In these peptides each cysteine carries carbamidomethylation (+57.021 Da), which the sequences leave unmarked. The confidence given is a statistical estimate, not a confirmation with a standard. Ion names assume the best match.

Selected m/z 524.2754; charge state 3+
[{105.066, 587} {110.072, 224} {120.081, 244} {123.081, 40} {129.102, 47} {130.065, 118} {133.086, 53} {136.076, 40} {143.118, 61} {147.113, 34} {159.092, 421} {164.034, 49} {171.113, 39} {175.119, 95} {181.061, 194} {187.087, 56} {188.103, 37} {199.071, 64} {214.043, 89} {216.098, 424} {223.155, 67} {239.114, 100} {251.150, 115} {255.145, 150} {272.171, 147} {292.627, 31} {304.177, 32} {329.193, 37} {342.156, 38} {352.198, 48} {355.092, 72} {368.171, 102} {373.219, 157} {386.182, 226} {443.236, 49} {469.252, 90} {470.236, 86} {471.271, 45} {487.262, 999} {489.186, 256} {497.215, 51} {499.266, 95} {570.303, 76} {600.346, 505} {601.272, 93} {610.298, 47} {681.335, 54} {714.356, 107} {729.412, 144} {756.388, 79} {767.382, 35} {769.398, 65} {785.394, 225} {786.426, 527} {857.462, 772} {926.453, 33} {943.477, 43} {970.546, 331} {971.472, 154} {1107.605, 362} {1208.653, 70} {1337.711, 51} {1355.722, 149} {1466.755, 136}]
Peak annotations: 175.119 y1+ +R, 272.171 y2+ +P, 373.219 y3+ +T, 487.262 y4+ +N, 600.346 y5+ +I, 786.426 y6+ +W, 857.462 y7+ +A, 970.546 y8+ +L, 1107.605 y9+ +H, 1208.653 y10+ +T, 1355.722 y11+ +F, 216.098 b2+ +SQ, 601.272 b5+ +FTH, 714.356 b6+ +L, 785.394 b7+ +A, 971.472 b8+ +W, 255.145 y2-NH3+, 469.252 y4-H2O+, 470.236 y4-NH3+, 769.398 y6-NH3+, 1337.711 y11-H2O+, 1466.755 y12-NH3+, 199.071 b2-NH3+, 292.627 b5-NH3++, 767.382 b7-H2O+, 188.103 a2+, 943.477 a8+, 223.155 internal-HL-CO, 239.114 internal-TH, 251.150 internal-HL, 352.198 internal-THL, 368.171 internal-FTH-H2O, 386.182 internal-FTH, 499.266 internal-FTHL, 110.072 immonium H, 120.081 immonium F, 159.092 immonium W
Rank 1: SQFTHLAWINTPR [99%]
PTMs: none
Theoretical neutral mass: 1569.8052 Da
Mass error: -0.5 ppm
Explained intensity: 76%
Bonds covered: 11 of 12
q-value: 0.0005
Specificity: one end was not made by the enzyme

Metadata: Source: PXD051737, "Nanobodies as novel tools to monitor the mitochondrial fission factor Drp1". Organism of origin: Homo sapiens. Sample conditions: strain: U2OS; material: cell lysate pull-down (bound fraction); extract: nanotrap immunoprecipitation. The peptides come from proteins digested with trypsin. The measurements were made on Q Exactive HF. Processing: isotope clusters collapsed and converted to charge 1; other peaks left as measured.